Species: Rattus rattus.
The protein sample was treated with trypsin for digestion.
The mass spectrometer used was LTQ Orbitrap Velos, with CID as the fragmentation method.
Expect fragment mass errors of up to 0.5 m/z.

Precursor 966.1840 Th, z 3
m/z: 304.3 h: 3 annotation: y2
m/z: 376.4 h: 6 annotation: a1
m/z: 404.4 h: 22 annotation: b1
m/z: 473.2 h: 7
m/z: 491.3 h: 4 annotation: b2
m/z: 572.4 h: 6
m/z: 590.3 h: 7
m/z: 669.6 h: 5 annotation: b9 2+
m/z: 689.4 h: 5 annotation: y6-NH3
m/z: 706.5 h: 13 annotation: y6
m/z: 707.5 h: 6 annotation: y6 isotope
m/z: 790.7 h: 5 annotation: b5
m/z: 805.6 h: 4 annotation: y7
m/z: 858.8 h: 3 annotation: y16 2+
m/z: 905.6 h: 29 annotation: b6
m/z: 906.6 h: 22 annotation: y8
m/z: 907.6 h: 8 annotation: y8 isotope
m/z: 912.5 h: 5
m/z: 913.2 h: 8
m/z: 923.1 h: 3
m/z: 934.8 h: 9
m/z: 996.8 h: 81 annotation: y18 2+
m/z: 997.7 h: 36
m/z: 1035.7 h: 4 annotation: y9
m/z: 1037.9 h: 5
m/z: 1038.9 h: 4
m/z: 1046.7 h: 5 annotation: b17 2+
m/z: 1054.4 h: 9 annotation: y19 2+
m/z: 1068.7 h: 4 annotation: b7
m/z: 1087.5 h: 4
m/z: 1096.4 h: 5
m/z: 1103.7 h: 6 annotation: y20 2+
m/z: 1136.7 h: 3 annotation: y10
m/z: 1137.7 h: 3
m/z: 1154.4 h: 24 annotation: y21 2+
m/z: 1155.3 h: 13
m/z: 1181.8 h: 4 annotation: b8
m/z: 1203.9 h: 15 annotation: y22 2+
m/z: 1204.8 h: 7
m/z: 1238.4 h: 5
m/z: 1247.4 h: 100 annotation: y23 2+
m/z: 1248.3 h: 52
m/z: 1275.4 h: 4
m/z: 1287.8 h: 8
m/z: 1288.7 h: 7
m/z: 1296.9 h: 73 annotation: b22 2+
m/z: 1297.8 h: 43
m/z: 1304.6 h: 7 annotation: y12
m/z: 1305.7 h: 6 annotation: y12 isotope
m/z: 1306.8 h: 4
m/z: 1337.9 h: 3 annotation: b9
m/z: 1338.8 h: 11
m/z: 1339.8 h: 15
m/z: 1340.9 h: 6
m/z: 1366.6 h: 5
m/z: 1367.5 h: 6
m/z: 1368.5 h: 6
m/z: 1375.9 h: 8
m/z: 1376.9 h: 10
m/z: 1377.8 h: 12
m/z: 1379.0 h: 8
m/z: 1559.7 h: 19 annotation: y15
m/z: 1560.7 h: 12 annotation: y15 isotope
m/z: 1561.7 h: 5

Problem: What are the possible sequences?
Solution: [+304.2054]-VSVTVDYIRPASPATETVPAFSER, 0.99

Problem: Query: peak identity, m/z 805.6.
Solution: m/z 805.6 is assigned as y7, that is, the last 7 residues (VPAFSER), charge 1+.

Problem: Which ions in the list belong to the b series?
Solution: b1, b2, b5, b6, b7, b8, b9, b17 and b22.